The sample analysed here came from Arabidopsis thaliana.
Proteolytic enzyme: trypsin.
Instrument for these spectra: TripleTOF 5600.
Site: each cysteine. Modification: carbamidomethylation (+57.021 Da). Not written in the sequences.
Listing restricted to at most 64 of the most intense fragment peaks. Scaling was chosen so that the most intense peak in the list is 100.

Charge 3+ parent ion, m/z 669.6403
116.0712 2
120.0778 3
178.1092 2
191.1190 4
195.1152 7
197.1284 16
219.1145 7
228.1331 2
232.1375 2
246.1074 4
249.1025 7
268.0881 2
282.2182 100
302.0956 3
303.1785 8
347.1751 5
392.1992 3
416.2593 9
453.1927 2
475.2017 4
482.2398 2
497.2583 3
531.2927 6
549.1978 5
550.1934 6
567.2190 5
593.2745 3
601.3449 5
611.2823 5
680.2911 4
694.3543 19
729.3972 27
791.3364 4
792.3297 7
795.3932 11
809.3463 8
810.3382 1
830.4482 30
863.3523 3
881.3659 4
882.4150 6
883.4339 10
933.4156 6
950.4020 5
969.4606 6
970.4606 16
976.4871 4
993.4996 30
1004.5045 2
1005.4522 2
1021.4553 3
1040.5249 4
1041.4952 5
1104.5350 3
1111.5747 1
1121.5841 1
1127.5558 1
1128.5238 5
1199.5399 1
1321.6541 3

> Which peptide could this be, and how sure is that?
1) QHEGDLEASASSTYDLQR (prob. 99%)

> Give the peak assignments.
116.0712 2 none
120.0778 3 none
178.1092 2 none
191.1190 4 none
195.1152 7 none
197.1284 16 none
219.1145 7 none
228.1331 2 none
232.1375 2 none
246.1074 4 internal-SAS
249.1025 7 b2-NH3
268.0881 2 none
282.2182 100 none
302.0956 3 internal-EGD
303.1785 8 y2
347.1751 5 none
392.1992 3 none
416.2593 9 y3
453.1927 2 none
475.2017 4 b9-H2O(2+)
482.2398 2 none
497.2583 3 none
531.2927 6 y4
549.1978 5 b5-H2O
550.1934 6 b5-NH3
567.2190 5 b5
593.2745 3 none
601.3449 5 none
611.2823 5 none
680.2911 4 b6
694.3543 19 y5
729.3972 27 none
791.3364 4 b7-H2O
792.3297 7 b7-NH3
795.3932 11 y6
809.3463 8 b7
810.3382 1 none
830.4482 30 none
863.3523 3 b8-NH3
881.3659 4 none
882.4150 6 y7
883.4339 10 none
933.4156 6 none
950.4020 5 b9-NH3
969.4606 6 y8
970.4606 16 none
976.4871 4 none
993.4996 30 none
1004.5045 2 none
1005.4522 2 none
1021.4553 3 none
1040.5249 4 none
1041.4952 5 none
1104.5350 3 none
1111.5747 1 none
1121.5841 1 none
1127.5558 1 none
1128.5238 5 none
1199.5399 1 none
1321.6541 3 none